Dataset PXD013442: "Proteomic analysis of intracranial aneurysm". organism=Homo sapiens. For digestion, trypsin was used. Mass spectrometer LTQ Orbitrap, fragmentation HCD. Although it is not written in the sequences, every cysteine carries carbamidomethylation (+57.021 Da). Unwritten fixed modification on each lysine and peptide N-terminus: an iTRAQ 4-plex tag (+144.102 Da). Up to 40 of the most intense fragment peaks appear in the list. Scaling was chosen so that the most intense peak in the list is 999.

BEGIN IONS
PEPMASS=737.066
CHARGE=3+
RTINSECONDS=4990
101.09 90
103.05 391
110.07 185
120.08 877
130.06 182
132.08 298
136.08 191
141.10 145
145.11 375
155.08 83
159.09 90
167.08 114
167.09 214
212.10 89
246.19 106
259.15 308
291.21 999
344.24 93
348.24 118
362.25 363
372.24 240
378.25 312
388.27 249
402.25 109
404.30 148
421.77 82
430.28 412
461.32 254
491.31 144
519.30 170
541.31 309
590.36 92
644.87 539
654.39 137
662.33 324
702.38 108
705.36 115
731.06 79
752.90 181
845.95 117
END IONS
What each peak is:
291.21 → y1
362.25 → y2
461.32 → y3
590.36 → y4
430.28 → y6 2+
644.87 → y10 2+
702.38 → y11 2+
752.90 → y12 2+
845.95 → y13 2+
259.15 → b1
372.24 → b2
519.30 → b3
421.77 → y6-NH3 2+
344.24 → a2
491.31 → a3
731.06 → parent-H2O 3+
120.08 → immonium F
159.09 → immonium W
145.11 → cleaved tag
Interpretation: NIFWTDSNLDRIEVAK
Conf.: near certain, 99%
PTMs: only the fixed ones | Formula: C94[13C]6H157N25[15N]2O29 | Bond coverage: 11 of 15 | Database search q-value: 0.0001 | Source protein: Nidogen-1 (NID1, P14543) | Protein positions: 1034-1049 | Organism: Homo sapiens | Residues whose order the peaks leave open: S7-D10, R11-I12